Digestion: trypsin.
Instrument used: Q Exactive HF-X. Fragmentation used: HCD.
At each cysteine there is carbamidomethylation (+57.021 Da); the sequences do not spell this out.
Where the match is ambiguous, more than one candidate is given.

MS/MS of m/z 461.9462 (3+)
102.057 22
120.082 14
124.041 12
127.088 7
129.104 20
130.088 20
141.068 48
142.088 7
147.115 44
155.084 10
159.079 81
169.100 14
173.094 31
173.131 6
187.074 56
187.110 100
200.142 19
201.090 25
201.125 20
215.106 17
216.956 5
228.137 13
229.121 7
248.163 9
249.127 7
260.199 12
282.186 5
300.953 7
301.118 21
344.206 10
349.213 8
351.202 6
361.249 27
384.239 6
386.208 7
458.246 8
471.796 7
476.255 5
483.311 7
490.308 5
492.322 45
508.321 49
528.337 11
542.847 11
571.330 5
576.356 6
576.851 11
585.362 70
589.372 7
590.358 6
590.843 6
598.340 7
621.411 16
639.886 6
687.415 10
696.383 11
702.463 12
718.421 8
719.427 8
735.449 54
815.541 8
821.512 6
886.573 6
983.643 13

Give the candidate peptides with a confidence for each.
DVNIRVPGLATTK
Confidence in the match: 90%

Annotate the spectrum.
129.104 (y(1)-H2O); 130.088 (y(1)-NH3); 147.115 (y(1)); 187.110 (a(2)); 215.106 (b(2)); 248.163 (y(2)); 344.206 (y(7)++); 349.213 (y(3)); 384.239 (int(NIR)); 471.796 (y(9)++); 483.311 (int(VNIR)); 528.337 (y(10)++); 576.356 (y(11)-H2O++); 576.851 (y(11)-NH3++); 585.362 (y(11)++); 590.358 (y(6)); 598.340 (b(5)); 687.415 (y(7))
Likely also present: GENIFTIK [z=2] - 187.074 (b(2)); 260.199 (y(2)); 301.118 (b(3)); 361.249 (y(3)); 508.321 (y(4)); 735.449 (y(6))